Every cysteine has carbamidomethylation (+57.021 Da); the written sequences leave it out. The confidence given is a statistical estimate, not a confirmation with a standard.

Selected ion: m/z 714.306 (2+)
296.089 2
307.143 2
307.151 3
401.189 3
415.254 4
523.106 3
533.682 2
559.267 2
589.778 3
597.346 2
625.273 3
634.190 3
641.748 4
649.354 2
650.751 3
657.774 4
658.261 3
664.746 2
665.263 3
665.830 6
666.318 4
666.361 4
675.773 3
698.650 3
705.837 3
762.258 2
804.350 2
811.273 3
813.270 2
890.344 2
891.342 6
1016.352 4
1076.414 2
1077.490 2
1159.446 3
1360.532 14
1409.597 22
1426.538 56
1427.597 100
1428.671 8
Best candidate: IHTGEKPY[Phospho]DCK (highly likely)
Formula: C58H91N16O22PS
Share of listed intensity explained: 6%
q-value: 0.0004
Stretches of unproven order: H2-T3, G4-E5, P7-D9, C10-K11
Identified fragments: y(2) 307.143, y(10)^2 657.774, b(6) 666.361, y(5) 762.258, y(6) 890.344, y(8) 1076.414, y(9)-H2O 1159.446

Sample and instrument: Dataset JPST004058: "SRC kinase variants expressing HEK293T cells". Species sampled: Homo sapiens. Recorded for this sample: strain: HEK293T; material: cell lysate; extract: TiO2 phosphopeptide enrichment. The enzyme used for digestion was trypsin.